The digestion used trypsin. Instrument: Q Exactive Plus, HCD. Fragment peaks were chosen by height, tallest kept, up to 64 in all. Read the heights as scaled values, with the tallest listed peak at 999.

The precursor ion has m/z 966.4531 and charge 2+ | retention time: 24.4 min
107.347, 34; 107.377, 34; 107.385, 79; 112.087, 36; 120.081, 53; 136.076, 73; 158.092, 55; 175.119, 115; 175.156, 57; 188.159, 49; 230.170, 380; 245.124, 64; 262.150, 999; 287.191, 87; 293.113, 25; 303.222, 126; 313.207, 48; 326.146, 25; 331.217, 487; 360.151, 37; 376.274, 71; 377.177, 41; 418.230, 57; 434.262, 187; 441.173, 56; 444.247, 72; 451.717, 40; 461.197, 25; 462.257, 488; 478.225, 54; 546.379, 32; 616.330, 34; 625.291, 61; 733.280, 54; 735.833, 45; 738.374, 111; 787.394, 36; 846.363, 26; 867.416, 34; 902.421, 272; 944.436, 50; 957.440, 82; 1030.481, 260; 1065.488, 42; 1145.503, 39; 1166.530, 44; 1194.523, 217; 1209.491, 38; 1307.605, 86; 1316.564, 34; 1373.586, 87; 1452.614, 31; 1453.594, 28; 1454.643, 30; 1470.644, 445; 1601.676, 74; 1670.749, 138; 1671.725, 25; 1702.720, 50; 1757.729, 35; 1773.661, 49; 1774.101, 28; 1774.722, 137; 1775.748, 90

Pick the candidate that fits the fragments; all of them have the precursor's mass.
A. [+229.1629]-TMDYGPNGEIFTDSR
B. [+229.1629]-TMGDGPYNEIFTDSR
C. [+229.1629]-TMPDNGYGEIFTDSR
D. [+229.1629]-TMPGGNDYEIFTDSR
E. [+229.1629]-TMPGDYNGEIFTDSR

Which one? D, [+229.1629]-TMPGGNDYEIFTDSR.

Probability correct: 99%
Annotation: 262.150: y2, 462.257: b2, 331.217: b1, 1470.644: y13, 230.170: tag ion, 902.421: b7, 1030.481: y8, 1194.523: b9, 434.262: a2, 1670.749: b13, 303.222: a1, 175.119: y1, 738.374: y6, 1373.586: y12, 1307.605: b10, 957.440: precursor-18^2, 1601.676: y14, 136.076: imm(Y), 444.247: b2-18, 245.124: y2-17, 625.291: y5, 441.173: internal-PGGND, 158.092: y1-17, 478.225: y4, 120.081: imm(F), 735.833: y13^2, 1166.530: a9, 1065.488: b8, 377.177: y3, 1145.503: y9, 360.151: y3-17, 112.087: imm(R-17), 787.394: b6, 616.330: b4, 867.416: y7, 1316.564: y11, 293.113: internal-YE, 461.197: y4-17, 326.146: internal-PGGN